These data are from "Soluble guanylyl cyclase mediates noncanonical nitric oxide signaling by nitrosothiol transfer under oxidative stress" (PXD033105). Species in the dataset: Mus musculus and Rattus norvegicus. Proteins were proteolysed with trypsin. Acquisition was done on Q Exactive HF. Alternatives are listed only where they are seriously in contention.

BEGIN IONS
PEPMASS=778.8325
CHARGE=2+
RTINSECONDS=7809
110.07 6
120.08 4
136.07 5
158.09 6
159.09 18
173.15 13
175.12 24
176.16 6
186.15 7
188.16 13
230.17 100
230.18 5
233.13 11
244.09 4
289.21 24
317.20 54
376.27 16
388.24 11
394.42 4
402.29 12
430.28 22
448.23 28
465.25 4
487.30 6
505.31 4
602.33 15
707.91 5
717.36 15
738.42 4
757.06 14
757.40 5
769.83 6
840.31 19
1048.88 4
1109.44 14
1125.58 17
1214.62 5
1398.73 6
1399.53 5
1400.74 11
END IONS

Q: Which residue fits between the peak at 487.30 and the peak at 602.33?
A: The residue matching the gap of 115.03 is aspartate (D), residue mass 115.03.

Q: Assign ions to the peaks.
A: [(175.12, "y1 +R"), (448.23, "y3 +SW"), (840.31, "y6 +C[+45.9877]QD"), (317.20, "b1 +[+229.1629]-S"), (388.24, "b2 +A"), (487.30, "b3 +V"), (602.33, "b4 +D"), (717.36, "b5 +D"), (1109.44, "b8 +C[+45.9877]QD"), (158.09, "y1-NH3"), (289.21, "a1"), (769.83, "p-H2O++"), (244.09, "internal QD"), (159.09, "imm W"), (230.17, "tag ion")]

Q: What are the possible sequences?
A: [+229.1629]-SAVDDC[+45.9877]QDSWR
Match probability: 0.99

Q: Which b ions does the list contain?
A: b1, b2, b3, b4, b5 and b8.

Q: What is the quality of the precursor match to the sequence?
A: Computed m/z 778.8372, giving -6.0 ppm error.

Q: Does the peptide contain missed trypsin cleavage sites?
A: No site was missed.